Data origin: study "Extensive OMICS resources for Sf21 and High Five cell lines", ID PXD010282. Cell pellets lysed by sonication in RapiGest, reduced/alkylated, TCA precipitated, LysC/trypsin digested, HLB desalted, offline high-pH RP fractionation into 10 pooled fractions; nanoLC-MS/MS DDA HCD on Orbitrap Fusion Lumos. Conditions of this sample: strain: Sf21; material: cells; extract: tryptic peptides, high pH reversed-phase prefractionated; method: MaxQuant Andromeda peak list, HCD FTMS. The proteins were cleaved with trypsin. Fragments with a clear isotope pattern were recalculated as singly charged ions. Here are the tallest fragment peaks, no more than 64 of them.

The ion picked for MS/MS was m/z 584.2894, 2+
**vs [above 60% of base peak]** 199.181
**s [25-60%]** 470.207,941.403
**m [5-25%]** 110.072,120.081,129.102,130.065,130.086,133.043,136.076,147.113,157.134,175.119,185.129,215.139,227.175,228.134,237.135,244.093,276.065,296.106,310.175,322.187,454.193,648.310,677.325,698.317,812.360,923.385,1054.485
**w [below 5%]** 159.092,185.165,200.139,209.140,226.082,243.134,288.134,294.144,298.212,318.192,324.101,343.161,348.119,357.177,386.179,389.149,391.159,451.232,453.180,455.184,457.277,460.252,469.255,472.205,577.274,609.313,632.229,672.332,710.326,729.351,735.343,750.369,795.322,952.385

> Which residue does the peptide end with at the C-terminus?
Lysine, K.

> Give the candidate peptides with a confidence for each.
LIENLDC(cam)YK (0.99)

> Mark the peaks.
a2 199.181; y7 941.403; y3 470.207; b2 227.175; y6 812.360; y2 310.175; y7-H2O 923.385; y1 147.113; y5 698.317; imm Y 136.076; y1-H2O 129.102; imm C(cam) 133.043; internal-DC(cam) 276.065; internal-EN 244.093; internal-C(cam)Y-CO 296.106; y8 1054.485; internal-IE-CO 215.139; y1-NH3 130.086; internal-NL 228.134; internal-EN-H2O 226.082; internal-LDC(cam) 389.149; internal-IEN 357.177; internal-IE 243.134; internal-ENLD 472.205; internal-C(cam)Y 324.101; internal-NL-CO 200.139; internal-NLD 343.161; y3-NH3 453.180

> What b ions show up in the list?
b2.

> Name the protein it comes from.
SFRICE_005766 (SFRICE_005766, A0A2H1W582, Spodoptera frugiperda), residues 1237 to 1245; the same sequence is also encoded elsewhere (other genes: 2).

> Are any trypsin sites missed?
No, none.

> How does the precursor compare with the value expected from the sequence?
Theoretical m/z 584.2894; mass error +0.1 ppm.